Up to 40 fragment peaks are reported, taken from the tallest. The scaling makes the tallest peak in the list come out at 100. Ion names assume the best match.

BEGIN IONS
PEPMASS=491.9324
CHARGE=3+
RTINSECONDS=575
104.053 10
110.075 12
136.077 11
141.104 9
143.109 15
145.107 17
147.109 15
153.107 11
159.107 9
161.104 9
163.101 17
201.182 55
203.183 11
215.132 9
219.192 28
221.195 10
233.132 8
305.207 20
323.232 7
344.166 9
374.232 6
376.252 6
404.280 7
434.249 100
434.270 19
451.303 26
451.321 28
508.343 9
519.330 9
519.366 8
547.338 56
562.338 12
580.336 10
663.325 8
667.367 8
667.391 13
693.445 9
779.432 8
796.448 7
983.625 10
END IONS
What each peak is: 434.249 (b1); 547.338 (b2); 451.321 (y1); 667.391 (y3); 104.053 (immonium M); 796.448 (y4)
Possible identities:
* (itraq8)-EIMESEK(itraq8)	0.50
* (itraq8)-ELMESEK(itraq8)	0.50
Neutral mass: 1472.775 Da

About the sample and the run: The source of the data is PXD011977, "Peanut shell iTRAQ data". The material is from Arachis hypogaea. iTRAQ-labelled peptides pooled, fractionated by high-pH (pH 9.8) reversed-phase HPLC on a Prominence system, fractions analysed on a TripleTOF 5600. The sample: run type: fraction series; material: shell; extract: high-pH reversed-phase peptide fraction; itraq channels: mixed treatment conditions. Proteolytic enzyme: trypsin. Tandem mass spectra were obtained on TripleTOF 5600.